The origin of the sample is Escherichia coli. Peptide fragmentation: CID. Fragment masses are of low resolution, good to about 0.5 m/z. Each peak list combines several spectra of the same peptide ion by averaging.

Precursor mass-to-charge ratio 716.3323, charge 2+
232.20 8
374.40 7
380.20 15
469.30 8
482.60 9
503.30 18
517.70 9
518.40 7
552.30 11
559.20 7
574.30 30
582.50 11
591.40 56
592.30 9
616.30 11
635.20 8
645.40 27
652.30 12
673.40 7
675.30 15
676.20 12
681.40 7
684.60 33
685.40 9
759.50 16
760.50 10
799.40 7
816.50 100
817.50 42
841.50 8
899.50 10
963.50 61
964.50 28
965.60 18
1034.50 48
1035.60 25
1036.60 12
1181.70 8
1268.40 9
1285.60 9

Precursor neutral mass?
A neutral mass of 1430.650 Da follows from (m/z − 1.00728) × 2.

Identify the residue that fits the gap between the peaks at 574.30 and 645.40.
The interval measures 71.10 and matches alanine (A), residue mass 71.04.

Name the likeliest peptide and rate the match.
YSFAM(+15.99)GNAAENIK, confident

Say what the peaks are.
y(3) at 374.40 | b(3)-H2O at 380.20 | b(4) at 469.30 | y(9)²⁺ at 482.60 | y(4) at 503.30 | y(10)²⁺ at 517.70 | y(5) at 574.30 | y(11)-H2O²⁺ at 582.50 | y(11)²⁺ at 591.40 | b(5) at 616.30 | y(12)²⁺ at 635.20 | y(6) at 645.40 | b(6) at 673.40 | y(7) at 759.50 | y(7)+i at 760.50 | y(8)-NH3 at 799.40 | y(8) at 816.50 | y(8)+i at 817.50 | y(9) at 963.50 | y(9)+i at 964.50 | y(10) at 1034.50 | y(10)+i at 1035.60 | y(11) at 1181.70 | b(12) at 1285.60